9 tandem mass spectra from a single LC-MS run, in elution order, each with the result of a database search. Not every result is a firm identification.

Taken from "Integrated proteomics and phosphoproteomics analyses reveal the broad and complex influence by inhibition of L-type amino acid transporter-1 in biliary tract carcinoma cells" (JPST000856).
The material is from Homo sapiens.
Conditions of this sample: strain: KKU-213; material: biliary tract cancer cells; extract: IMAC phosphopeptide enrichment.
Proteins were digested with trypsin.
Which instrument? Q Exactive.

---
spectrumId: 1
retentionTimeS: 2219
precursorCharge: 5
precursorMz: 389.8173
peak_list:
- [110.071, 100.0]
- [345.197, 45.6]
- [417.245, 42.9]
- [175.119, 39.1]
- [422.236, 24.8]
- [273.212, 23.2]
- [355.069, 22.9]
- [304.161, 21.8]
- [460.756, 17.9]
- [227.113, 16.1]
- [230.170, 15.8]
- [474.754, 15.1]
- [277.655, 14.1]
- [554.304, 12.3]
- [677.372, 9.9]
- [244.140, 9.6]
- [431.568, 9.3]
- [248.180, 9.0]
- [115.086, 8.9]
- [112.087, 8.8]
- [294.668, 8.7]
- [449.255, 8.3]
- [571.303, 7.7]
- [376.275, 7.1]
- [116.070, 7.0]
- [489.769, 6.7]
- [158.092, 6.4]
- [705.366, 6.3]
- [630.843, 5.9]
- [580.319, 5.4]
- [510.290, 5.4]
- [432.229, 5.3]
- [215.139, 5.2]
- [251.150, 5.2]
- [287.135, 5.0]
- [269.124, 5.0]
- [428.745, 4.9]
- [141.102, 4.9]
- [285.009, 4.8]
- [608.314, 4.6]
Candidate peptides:
* (tmt)-DSRPPGRPAEVHLER - 0.99
Molecular formula: C80[13C]4H138N27[15N]O25 | Taxon: Homo sapiens | Termini: one end was not made by the enzyme | Residues whose order the peaks leave open: P5-E10
Annotated peaks: immonium H (110.07), b1 (345.20), y3 (417.25), y1 (175.12), y2 (304.16), cleaved tag (230.17), y4^2 (277.66), y4 (554.30), int(SR) (244.14), b10^3 (431.57), immonium R-NH3 (112.09), b3^2 (294.67), b3-NH3 (571.30), b7-NH3^2 (489.77), y1-NH3 (158.09), y11^2 (630.84), b2 (432.23), int(HL) (251.15), y2-NH3 (287.14), int(PGRPAE) (608.31)

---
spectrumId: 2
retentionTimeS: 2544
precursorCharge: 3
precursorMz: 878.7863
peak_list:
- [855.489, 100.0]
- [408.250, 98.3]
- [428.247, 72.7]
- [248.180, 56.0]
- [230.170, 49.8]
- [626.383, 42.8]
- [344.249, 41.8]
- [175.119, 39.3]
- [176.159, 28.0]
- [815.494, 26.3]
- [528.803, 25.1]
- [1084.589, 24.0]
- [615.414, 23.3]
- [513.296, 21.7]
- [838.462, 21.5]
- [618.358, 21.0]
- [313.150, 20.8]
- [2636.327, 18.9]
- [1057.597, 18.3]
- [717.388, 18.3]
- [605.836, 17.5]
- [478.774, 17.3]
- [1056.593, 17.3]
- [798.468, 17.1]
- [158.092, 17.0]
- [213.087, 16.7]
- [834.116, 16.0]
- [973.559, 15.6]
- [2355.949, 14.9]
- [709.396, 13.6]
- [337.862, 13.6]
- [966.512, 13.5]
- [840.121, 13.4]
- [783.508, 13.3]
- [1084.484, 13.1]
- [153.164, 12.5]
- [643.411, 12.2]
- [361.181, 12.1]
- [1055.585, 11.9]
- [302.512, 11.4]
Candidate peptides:
* (tmt)-RGSLPDTQPSQGPST(ph)PK(tmt)GER at M+1 - 0.60
* (tmt)-RGSLPDTQPS(ph)QGPSTPK(tmt)GER at M+1 - 0.15
* (tmt)-RGSLPDTQPSQGPS(ph)TPK(tmt)GER at M+1 - 0.10
Taxon: Homo sapiens
Annotated peaks (top candidate): b6 (855.49), y5^2 (408.25), b6^2 (428.25), cleaved tag (230.17), b4-NH3 (626.38), y1 (175.12), y5 (815.49), b8 (1084.59), a4 (615.41), b3-NH3 (513.30), b6-NH3 (838.46), int(QPS) (313.15), a8 M+1 (1057.60), b7^2 (478.77), a8 (1056.59), y5-NH3 (798.47), y1-NH3 (158.09), int(PD) (213.09), b4 (643.41), y3 (361.18)

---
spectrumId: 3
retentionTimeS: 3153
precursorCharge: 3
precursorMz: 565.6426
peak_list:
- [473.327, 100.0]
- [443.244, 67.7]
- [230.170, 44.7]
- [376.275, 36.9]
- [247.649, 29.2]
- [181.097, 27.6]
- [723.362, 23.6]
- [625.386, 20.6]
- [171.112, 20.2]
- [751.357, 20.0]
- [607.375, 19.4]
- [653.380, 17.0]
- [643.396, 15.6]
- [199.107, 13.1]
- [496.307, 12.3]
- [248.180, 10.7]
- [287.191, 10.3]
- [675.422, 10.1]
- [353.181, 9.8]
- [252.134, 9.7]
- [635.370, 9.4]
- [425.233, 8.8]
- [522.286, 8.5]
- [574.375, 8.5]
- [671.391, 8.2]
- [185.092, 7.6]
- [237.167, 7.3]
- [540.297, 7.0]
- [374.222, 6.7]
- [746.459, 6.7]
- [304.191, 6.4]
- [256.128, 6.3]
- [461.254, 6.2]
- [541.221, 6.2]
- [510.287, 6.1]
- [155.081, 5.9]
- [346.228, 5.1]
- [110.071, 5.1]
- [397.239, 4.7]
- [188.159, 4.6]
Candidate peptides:
* (tmt)-GSS(ph)PLPTATTPK(tmt) - 0.95
Molecular formula: C66[13C]8H126N15[15N]2O25P | Taxon: Homo sapiens | Residues whose order the peaks leave open: P4-L5, P6-T7
Annotated peaks: y2 (473.33), b3-H3PO4 (443.24), cleaved tag (230.17), y1 (376.28), int(PT-H2O) (181.10), a5 (723.36), int(PT-CO) (171.11), b5 (751.36), b5-H3PO4 (653.38), int(PT) (199.11), b1 (287.19), y4 (675.42), y3 (574.38), y2^2 (237.17), b4-H3PO4 (540.30), b2 (374.22), y5 (746.46), b3 (541.22), a2 (346.23)

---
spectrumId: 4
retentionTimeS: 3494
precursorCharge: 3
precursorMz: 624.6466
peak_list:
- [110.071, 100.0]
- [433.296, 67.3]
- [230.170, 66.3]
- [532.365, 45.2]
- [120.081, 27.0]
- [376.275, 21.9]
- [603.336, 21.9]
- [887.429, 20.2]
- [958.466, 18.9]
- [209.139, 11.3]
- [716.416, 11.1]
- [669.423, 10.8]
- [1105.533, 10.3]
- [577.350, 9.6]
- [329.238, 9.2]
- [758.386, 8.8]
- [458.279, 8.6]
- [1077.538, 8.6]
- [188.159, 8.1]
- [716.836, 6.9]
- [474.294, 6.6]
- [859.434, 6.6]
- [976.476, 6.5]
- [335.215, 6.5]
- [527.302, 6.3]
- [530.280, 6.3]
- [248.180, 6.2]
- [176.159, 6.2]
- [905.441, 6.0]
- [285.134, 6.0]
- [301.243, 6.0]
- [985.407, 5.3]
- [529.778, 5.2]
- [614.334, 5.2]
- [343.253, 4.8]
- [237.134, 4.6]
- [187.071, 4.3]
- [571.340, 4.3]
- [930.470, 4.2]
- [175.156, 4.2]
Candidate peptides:
* (tmt)-VES(ph)SSGEAFHVGK(tmt) - 0.75
* (tmt)-VESS(ph)SGEAFHVGK(tmt) - 0.15
* (tmt)-VESSS(ph)GEAFHVGK(tmt) - 0.10
Taxon: Bos taurus
Annotated peaks (top candidate): immonium H (110.07), y2 (433.30), cleaved tag (230.17), y3 (532.37), immonium F (120.08), y1 (376.28), b7-H3PO4 (887.43), b8-H3PO4 (958.47), int(HV-CO) (209.14), y4 (669.42), b9-H3PO4 (1105.53), b1 (329.24), b6-H3PO4 (758.39), b2 (458.28), y4^2 (335.22), b3-H3PO4 (527.30), int(FH) (285.13), a1 (301.24), b7 (985.41), b4-H3PO4 (614.33), int(HV) (237.13), int(GE) (187.07)

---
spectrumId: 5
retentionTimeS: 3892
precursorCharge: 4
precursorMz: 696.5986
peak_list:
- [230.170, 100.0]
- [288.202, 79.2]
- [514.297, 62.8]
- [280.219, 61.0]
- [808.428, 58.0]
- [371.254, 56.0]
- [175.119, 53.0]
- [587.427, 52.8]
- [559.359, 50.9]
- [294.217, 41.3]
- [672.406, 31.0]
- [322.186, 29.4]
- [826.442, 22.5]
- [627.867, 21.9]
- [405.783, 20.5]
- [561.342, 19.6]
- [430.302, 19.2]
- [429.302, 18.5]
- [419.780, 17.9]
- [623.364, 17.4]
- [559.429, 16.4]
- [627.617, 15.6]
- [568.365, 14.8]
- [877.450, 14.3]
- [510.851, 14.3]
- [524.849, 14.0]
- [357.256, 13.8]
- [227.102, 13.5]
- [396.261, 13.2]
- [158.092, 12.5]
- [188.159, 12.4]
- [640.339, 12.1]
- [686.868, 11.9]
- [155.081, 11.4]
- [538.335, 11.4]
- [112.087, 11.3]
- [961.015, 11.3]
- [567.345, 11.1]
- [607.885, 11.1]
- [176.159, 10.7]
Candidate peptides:
* (tmt)-K(tmt)PGPPLS(ph)PEIRS(ph)PAGS(ph)PELR - 0.90
Molecular formula: C108[13C]8H196N29[15N]2O41P3 | Taxon: Homo sapiens | Residues whose order the peaks leave open: P2-G3, P5-L6, S7-S16, P17-E18
Annotated peaks: cleaved tag (230.17), y2 (288.20), y4 (514.30), y8-H3PO4 (808.43), b3^2 (371.25), y1 (175.12), b1 (587.43), b7-H3PO4^2 (559.36), b1^2 (294.22), b9-H3PO4^2 (672.41), b4^2 (419.78), a1 (559.43), b6^2 (524.85), int(PE) (227.10), y1-NH3 (158.09), y6-H3PO4 (640.34), int(PG) (155.08), immonium R-NH3 (112.09), b8-H3PO4^2 (607.89)

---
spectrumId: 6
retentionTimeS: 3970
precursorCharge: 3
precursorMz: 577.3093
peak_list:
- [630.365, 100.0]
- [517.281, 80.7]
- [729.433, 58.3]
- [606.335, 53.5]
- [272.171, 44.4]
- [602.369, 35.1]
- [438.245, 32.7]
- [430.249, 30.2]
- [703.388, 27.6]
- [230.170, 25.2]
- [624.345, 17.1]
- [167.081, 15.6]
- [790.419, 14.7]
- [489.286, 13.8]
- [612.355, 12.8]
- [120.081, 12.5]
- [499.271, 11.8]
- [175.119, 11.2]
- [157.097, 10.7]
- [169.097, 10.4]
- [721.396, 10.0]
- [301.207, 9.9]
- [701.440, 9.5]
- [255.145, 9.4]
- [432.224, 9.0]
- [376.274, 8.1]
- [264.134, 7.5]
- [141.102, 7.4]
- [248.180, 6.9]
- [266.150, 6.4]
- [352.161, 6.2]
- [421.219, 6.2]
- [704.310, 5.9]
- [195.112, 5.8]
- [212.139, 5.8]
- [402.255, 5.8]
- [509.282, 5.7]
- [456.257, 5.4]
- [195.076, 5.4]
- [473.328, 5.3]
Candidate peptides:
* (tmt)-AQ(deam)S(ph)LVISPPAPSPR - 0.70
Annotated peaks: y6-H2O (606.34), y2 (272.17), y4-H2O (438.25), b2 (430.25), y7-H2O (703.39), cleaved tag (230.17), y6 (624.35), y8-H2O (790.42), b4-H3PO4 (612.36), b3-H3PO4 (499.27), y1 (175.12), y7 (721.40), b1 (301.21), y2-NH3 (255.15), int(PPA) (266.15), a2 (402.26), y5-H2O (509.28), y4 (456.26)

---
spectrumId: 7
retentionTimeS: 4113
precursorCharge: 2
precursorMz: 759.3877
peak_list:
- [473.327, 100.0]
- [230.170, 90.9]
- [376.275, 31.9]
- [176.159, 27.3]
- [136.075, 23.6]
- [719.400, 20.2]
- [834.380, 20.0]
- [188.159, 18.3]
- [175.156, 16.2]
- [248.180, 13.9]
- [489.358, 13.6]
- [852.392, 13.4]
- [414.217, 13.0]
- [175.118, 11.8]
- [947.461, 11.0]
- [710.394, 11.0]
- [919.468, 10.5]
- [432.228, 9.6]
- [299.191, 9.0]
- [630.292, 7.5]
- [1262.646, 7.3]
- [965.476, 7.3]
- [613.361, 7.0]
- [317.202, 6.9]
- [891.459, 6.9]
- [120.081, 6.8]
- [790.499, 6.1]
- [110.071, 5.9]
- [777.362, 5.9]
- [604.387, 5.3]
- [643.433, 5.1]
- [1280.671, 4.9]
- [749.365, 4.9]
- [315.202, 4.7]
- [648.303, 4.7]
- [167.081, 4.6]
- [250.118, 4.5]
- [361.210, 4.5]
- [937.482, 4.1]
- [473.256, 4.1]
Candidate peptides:
* (tmt)-SDS(ph)EFGIPK(tmt) - 0.95
Molecular formula: C59[13C]8H107N12[15N]2O23P | Taxon: Homo sapiens | Termini: one end was not made by the enzyme | Residues whose order the peaks leave open: S3-E4, G6-I7
Annotated peaks: y2 (473.33), cleaved tag (230.17), y1 (376.28), b6-H3PO4 (834.38), b2-H2O (414.22), b7-H3PO4 (947.46), p-H3PO4^2 (710.39), b2 (432.23), b4-H3PO4 (630.29), b1 (317.20), immonium F (120.08), y5 (790.50), b5-H3PO4 (777.36), y4 (643.43)

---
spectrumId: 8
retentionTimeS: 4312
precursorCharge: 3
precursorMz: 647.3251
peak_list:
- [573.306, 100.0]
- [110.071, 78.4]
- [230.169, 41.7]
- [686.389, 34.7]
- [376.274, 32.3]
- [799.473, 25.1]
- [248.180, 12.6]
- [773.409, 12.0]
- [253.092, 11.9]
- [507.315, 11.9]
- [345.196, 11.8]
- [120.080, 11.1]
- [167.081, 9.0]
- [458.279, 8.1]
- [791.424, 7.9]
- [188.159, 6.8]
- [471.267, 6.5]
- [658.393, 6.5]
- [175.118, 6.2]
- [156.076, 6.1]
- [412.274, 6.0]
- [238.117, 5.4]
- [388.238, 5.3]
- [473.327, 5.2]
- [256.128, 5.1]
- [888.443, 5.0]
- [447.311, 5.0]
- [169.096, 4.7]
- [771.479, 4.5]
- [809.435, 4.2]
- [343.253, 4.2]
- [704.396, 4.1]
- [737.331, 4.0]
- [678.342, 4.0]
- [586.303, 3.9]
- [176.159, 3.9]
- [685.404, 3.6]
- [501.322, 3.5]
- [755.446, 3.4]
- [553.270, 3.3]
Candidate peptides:
* (tmt)-DLDILHNSS(ph)QMK(tmt) at M+1 - 0.55
* (tmt)-DLDILHN(deam)S(ph)SQMK(tmt) - 0.25
* (tmt)-DLDILHNS(ph)SQMK(tmt) at M+1 - 0.15
Taxon: Homo sapiens
Annotated peaks (top candidate): b3 (573.31), immonium H (110.07), cleaved tag (230.17), b4 (686.39), y1 (376.27), b5 (799.47), y2 (507.32), b1 (345.20), b2 (458.28), y5-H3PO4 (791.42), a4 (658.39), a5 (771.48), y4-H3PO4 (704.40)

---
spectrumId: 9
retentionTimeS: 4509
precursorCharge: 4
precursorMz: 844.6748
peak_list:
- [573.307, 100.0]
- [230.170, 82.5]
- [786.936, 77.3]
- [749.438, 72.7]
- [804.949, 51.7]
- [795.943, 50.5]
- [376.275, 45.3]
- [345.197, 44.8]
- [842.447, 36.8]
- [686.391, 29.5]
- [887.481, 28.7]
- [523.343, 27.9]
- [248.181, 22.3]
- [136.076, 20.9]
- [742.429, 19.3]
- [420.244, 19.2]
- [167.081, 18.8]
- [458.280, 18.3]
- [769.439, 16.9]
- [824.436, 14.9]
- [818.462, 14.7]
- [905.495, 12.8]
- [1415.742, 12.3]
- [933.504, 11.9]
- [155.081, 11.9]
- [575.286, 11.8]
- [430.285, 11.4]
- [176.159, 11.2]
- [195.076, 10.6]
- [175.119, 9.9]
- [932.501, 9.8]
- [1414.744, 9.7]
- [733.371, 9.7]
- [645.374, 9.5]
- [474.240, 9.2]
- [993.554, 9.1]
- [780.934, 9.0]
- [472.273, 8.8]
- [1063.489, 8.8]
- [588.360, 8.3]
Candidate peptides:
* (tmt)-EDTPTS(ph)SLDSLSSPSPVTTAVPGPPGPDK(tmt) at M+1 - 0.25
* (tmt)-EDTPT(ph)SSLDSLSSPSPVTTAVPGPPGPDK(tmt) at M+1 - 0.25
* (tmt)-EDTPTSS(ph)LDSLSSPSPVTTAVPGPPGPDK(tmt) at M+1 - 0.10
* (tmt)-EDT(ph)PTSSLDSLSSPSPVTTAVPGPPGPDK(tmt) at M+1 - 0.10
Annotated peaks (top candidate): cleaved tag (230.17), y1 (376.28), y5 (742.43), y6^2 (420.24), b3 (575.29), y4 (645.37), b2 (474.24), y8 (993.55), y3 (588.36)